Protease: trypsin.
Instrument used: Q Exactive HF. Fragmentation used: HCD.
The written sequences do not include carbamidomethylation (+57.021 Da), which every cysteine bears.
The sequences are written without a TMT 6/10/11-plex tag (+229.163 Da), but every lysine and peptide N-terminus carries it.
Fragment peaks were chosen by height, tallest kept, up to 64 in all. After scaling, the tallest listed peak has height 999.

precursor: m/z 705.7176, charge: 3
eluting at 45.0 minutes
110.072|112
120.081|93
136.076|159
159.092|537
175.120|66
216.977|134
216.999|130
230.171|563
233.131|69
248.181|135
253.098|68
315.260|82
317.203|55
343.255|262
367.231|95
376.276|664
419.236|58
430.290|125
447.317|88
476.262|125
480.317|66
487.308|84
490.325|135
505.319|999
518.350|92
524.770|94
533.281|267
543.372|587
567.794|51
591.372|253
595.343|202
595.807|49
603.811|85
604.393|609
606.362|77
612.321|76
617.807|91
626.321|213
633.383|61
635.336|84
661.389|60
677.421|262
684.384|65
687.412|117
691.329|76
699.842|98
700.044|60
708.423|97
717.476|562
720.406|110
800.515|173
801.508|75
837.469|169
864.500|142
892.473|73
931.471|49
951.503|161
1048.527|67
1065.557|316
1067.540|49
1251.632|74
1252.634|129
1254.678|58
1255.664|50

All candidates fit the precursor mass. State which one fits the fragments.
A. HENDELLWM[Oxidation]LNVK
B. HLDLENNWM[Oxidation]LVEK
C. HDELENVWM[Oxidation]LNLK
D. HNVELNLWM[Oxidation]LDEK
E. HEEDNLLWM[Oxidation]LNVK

The peptide is HLDLENNWM[Oxidation]LVEK (B). Matched ions (b and y): 2 for A, 18 for B, 3 for C, 3 for D and 2 for E.

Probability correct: 0.99
Ions assigned: {"110.072": "H immonium", "159.092": "W immonium", "230.171": "whole tag", "367.231": "b1+", "376.276": "y1+", "419.236": "b5++", "476.262": "b6++", "480.317": "b2+", "487.308": "y2-H2O+", "505.319": "y2+", "524.770": "b7-NH3++", "533.281": "b7++", "595.343": "b3+", "604.393": "y3+", "617.807": "b8-NH3++", "626.321": "b8++", "684.384": "precursor-CH4SO+++", "691.329": "b9-NH3++", "699.842": "b9++", "700.044": "precursor-NH3+++", "708.423": "b4+", "717.476": "y4+", "800.515": "y5-CH4SO+", "837.469": "b5+", "864.500": "y5+", "951.503": "b6+", "1048.527": "b7-NH3+", "1065.557": "b7+", "1251.632": "b8+"}